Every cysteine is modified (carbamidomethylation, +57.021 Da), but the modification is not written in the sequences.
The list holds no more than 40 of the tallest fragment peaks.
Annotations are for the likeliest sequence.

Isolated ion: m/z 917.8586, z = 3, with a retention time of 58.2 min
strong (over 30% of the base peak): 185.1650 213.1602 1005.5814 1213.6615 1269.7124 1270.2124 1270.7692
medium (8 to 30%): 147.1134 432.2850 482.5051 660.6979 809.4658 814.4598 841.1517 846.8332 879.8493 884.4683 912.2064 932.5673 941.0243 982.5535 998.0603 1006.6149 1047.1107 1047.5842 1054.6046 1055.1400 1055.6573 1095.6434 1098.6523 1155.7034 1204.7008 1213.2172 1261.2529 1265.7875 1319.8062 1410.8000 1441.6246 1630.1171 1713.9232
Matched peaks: y1 +K (147.1134), y4 +TAI (432.2850), y17^2 (1005.5814), y22^2 (1269.7124), b2 +IV (213.1602), a2 (185.1650), y22^2 iso1 (1270.2124)
Leading candidate: IVLDNSVFSEHRNLQNLLILTAIK at M+1
How sure: 55%
Also possible: something unlisted - 45%
Precursor neutral mass: 2750.554 Da (M+1 peak)

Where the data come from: The sample under study is from Homo sapiens. The protease used was trypsin. Precursor fragmentation: HCD.